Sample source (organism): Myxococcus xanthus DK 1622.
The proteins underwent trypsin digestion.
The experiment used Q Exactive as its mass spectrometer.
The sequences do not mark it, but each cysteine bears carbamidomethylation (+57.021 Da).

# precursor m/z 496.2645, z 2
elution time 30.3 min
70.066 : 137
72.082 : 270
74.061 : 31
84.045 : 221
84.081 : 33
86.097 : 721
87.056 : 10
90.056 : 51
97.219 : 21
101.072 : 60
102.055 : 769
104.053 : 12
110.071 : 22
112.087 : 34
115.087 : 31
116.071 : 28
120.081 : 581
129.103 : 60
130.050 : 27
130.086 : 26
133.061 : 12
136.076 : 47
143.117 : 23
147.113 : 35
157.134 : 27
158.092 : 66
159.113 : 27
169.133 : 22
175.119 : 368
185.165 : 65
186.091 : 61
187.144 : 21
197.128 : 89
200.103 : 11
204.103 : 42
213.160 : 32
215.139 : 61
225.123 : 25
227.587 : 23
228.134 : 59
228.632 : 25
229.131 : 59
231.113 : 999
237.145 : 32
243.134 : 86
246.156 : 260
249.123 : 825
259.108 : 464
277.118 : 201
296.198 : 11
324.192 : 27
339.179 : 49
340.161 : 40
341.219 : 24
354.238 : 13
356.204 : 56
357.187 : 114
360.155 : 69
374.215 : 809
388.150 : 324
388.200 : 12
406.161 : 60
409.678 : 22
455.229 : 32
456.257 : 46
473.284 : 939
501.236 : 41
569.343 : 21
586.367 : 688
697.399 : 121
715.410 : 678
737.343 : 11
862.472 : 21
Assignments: y1 (175.119) | y2 (246.156) | y3 (374.215) | y4 (473.284) | y4++ (237.145) | y5 (586.367) | y6 (715.410) | y7 (862.472) | b2 (277.118) | b3 (406.161) | y1-NH3 (158.092) | y2-NH3 (229.131) | y3-H2O (356.204) | y3-NH3 (357.187) | y4-NH3 (456.257) | y4-NH3++ (228.632) | y5-NH3 (569.343) | y6-H2O (697.399) | b2-H2O (259.108) | b3-H2O (388.150) | b4-H2O (501.236) | a1 (102.055) | a2 (249.123) | int(LV-CO) (185.165) | int(QA) (200.103) | int(LV) (213.160) | int(EL-CO) (215.139) | int(EL-H2O) (225.123) | int(VQ) (228.134) | int(EL) (243.134) | int(LVQ) (341.219) | V immonium (72.082) | E-H2O immonium (84.045) | L/I immonium (86.097) | Q immonium (101.072) | R-NH3 immonium (112.087) | F immonium (120.081)
Best candidate: EFELVQAR (confidence 0.99)
Modified residues: none
Molecular formula: C44H70N12O14
Bond coverage: 7 of 7
Protein's organism: Myxococcus xanthus
Precursor neutral mass: 990.514 Da